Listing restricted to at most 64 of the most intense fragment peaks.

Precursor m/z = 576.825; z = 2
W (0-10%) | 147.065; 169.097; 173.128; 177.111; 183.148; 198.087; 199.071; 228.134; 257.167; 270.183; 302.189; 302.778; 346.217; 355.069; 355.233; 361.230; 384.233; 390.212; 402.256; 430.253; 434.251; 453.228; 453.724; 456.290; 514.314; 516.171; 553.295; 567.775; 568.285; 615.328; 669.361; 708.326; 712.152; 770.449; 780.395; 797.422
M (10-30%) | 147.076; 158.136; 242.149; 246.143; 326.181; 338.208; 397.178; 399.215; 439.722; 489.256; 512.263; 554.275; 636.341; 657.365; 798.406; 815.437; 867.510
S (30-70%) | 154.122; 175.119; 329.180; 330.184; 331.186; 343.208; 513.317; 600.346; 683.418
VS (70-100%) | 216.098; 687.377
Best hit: [-17.0265]-QLLQSSGLPAR (prob. 0.99)
Modified residues: cyclisation to pyroglutamate on the N-terminus
Bonds covered: 7 of 10
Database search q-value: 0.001
Precursor neutral mass: 1151.635 Da
Peak labels: [(687.377, "y7"), (343.208, "y3"), (600.346, "y6"), (175.119, "y1"), (329.180, "int(LQS)"), (513.317, "y5"), (326.181, "y3-NH3"), (798.406, "y8-NH3"), (338.208, "b3"), (815.437, "y8"), (399.215, "y8-H2O^2"), (553.295, "b5"), (355.233, "int(LLQ)"), (797.422, "y8-H2O"), (456.290, "y4"), (669.361, "y7-H2O")]

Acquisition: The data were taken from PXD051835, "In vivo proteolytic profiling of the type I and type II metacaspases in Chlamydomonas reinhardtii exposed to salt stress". Source organism: Chlamydomonas reinhardtii. Cell lysis, protein N-termini and lysines butyrylated with light (wild type) or heavy 13C4 (mutant) NHS-butyrate, 1:1 mixing, ArgC-like trypsin digestion, SCX N-terminal peptide enrichment, methionine oxidation; nanoLC C18, Q Exactive HF DDA top-8. Recorded for this sample: material: cells; extract: N-terminal peptides enriched by strong cation exchange; mix: wild type (light label) and metacaspase mutant (heavy label). Digest: trypsin. Which instrument and fragmentation? Q Exactive HF and HCD.